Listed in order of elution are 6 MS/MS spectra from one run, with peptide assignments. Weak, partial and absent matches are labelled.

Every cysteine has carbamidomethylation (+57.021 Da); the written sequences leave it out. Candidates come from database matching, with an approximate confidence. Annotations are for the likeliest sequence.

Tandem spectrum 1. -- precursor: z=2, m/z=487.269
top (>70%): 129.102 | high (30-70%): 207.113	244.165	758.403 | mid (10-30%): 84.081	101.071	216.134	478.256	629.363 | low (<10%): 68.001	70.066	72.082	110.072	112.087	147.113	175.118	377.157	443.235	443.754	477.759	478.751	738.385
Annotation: Imm-P at 70.066; Imm-K-NH3 at 84.081; y1-H2O+ at 129.102; y1+ at 147.113; b2+ at 216.134; y2+ at 244.165; y9++ at 443.754; precursor-NH3++ at 478.751; y7+ at 629.363; y8+ at 758.403
Best hit: SKEGLGSAPK (confidence 95%)

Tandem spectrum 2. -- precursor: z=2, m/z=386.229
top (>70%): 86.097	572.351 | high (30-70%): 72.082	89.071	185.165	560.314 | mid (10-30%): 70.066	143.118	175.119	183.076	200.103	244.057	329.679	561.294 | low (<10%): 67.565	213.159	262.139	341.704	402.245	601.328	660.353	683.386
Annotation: none made
Best hit: no reliable match

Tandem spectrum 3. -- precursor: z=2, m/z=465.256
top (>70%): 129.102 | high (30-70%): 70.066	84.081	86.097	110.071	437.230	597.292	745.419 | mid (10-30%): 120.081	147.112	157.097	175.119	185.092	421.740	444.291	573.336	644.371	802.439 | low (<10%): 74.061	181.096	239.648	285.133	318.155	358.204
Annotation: Imm-P at 70.066; Imm-T at 74.061; Imm-L/I at 86.097; a2+ at 157.097; y1+ at 175.119; b2+ at 185.092; y8++ at 421.740; y4+ at 444.291; y5+ at 573.336; y6+ at 644.371; y7+ at 745.419
Best hit: SPTAEGVLR (confidence 98%)

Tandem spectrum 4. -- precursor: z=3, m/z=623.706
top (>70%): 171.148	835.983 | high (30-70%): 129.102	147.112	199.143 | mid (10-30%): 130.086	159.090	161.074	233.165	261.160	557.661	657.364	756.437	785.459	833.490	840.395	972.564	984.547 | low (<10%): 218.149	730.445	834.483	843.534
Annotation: y1-H2O+ at 129.102; y1-NH3+ at 130.086; y1+ at 147.112; a2+ at 171.148; b2+ at 199.143; y15+++ at 557.661; y6+ at 730.445; y14++ at 785.459; y15++ at 835.983; y7+ at 843.534; y8+ at 972.564
Best hit: VVTGKGELLELNKDLIK (confidence 90%)

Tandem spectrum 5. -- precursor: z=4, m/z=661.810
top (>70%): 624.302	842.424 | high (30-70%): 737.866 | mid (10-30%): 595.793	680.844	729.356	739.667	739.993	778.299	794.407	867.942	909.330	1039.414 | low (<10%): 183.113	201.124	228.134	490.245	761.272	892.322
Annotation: internal-LN at 228.134; y9++ at 490.245; y11++ at 595.793; y12++ at 624.302; y13++ at 680.844; y14-NH3++ at 729.356; y14++ at 737.866; b7-NH3+ at 761.272; b7+ at 778.299; y15++ at 794.407; y8+ at 842.424; y16++ at 867.942; b8+ at 909.330
Best hit: QGANEDYMFLNLGPNHPSAHGAFR with an M+1 precursor (confidence 90%)

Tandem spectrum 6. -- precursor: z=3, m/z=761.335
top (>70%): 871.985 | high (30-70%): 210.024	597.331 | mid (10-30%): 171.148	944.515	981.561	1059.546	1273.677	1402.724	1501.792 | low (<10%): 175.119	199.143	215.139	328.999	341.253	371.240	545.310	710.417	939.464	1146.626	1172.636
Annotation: none made
Best hit: no peptide assigned

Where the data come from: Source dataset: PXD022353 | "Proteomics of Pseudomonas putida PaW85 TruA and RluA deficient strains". The sample analysed here came from Pseudomonas putida KT2440. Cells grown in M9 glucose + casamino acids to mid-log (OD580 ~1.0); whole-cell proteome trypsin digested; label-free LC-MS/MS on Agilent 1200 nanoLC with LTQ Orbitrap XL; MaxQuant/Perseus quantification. Recorded for this sample: strain: PaW85 (KT2440 isogenic); material: whole cells; genotype: wild type; medium: M9 glucose + casamino acids; time: mid-log phase. Digested with trypsin. The measurements were made on LTQ Orbitrap XL.